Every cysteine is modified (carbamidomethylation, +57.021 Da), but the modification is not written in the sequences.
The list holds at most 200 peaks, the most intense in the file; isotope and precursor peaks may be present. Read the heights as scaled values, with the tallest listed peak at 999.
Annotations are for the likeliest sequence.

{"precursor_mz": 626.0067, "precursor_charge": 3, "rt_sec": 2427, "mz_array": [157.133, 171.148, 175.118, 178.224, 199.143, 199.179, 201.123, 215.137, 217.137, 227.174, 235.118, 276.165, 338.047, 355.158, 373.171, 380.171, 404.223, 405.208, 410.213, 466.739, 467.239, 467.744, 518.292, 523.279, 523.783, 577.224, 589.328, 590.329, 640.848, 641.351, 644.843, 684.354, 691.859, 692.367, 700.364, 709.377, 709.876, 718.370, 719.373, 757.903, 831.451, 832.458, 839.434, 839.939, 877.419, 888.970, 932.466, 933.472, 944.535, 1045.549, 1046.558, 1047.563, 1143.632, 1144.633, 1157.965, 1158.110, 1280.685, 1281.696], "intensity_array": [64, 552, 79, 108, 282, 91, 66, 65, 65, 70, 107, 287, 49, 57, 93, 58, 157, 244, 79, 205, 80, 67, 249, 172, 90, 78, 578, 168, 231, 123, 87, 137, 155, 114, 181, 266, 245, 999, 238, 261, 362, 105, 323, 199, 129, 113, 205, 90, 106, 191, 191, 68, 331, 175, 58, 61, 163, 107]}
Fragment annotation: [(175.12, "y1"), (276.17, "y2"), (405.21, "y3"), (518.29, "y4"), (589.33, "y5"), (718.37, "y6"), (831.45, "y7"), (944.54, "y8"), (1143.63, "y11"), (1280.69, "y12"), (640.85, "y12++"), (709.38, "y13++"), (757.90, "y14++"), (839.43, "y15++"), (888.97, "y16++"), (199.14, "b2"), (932.47, "b9"), (466.74, "b9++"), (1045.55, "b10"), (523.28, "b10++"), (700.36, "y6-H2O"), (171.15, "a2"), (199.18, "internal LI-CO"), (227.17, "internal LI"), (235.12, "internal PH"), (467.24, "b9++ isotope"), (467.74, "b9++ 2nd isotope"), (523.78, "b10++ isotope"), (590.33, "y5 isotope"), (641.35, "y12++ isotope"), (709.88, "y13++ isotope"), (719.37, "y6 isotope"), (832.46, "y7 isotope"), (839.94, "y15++ isotope"), (933.47, "b9 isotope"), (1046.56, "b10 isotope"), (1047.56, "b10 2nd isotope"), (1144.63, "y11 isotope"), (1281.70, "y12 isotope")]
Suggested sequence: VVYPHHGAALIEAIETR
Confidence: 99%
Mass error: -1.1 ppm; Explained intensity: 84%; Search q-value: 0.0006; Organism: Mycolicibacterium smegmatis; Precursor neutral mass: 1874.998 Da; Residues whose order the peaks leave open: G7-A9

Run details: The biological source of the sample is Mycolicibacterium smegmatis. Recorded for this sample: material: cells; genotype: CarD-FLAG; treatment: anhydrotetracycline induction; dose: 1 ng/mL anhydrotetracycline; time: exponential phase (6 h); medium: Middlebrook 7H9 with 0.2% glycerol and 0.05% Tween 80; extract: anti-FLAG immunoprecipitation eluate. Proteolysis: trypsin. Measured on Orbitrap Fusion Lumos (HCD).